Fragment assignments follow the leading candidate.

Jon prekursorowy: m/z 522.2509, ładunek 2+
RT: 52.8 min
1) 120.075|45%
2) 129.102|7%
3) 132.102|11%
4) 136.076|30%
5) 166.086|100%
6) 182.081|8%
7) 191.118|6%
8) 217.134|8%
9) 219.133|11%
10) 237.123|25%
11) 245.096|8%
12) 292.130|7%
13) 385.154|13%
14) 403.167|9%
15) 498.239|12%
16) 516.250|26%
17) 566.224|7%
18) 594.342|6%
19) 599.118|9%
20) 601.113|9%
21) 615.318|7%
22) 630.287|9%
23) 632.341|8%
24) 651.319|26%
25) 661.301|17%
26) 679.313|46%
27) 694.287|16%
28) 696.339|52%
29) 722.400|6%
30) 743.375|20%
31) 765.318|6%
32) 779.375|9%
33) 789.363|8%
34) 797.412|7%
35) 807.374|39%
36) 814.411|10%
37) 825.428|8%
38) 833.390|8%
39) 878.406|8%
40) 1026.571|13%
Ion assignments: 136.076: immonium Y; 166.086: y(1); 237.123: y(2); 245.096: internal PM[Oxidation]; 292.130: internal YQ; 403.167: internal PM[Oxidation]GT; 498.239: b(5)-H2O; 516.250: b(5); 615.318: b(6)-CH4SO; 651.319: a(6); 661.301: b(6)-H2O; 679.313: b(6); 694.287: internal PM[Oxidation]GTYQ; 743.375: b(7)-CH4SO; 779.375: a(7); 789.363: b(7)-H2O; 807.374: b(7); 814.411: b(8)-CH4SO; 878.406: b(8)
Candidates:
  LPM[Oxidation]GTYQAF | good, 90%
Theoretical neutral mass: 1042.4794 Da; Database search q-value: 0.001; Source protein: IST1 homolog (IST1, P53990); Protein positions: 257-265; Species: Homo sapiens; Observed mass: 1042.487 Da; Residues whose order the peaks leave open: L1-T5

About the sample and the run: organism=Homo sapiens. The sample: strain: C1R.B*35:01; material: B-lymphoblastoid cells; genotype: transfected with HLA-B*35:01; treatment: uninfected; extract: HLA class I peptides immunopurified with W6/32 antibody; fraction: pool 2. The peptides were analyzed without enzymatic digestion. Instrument = Q Exactive.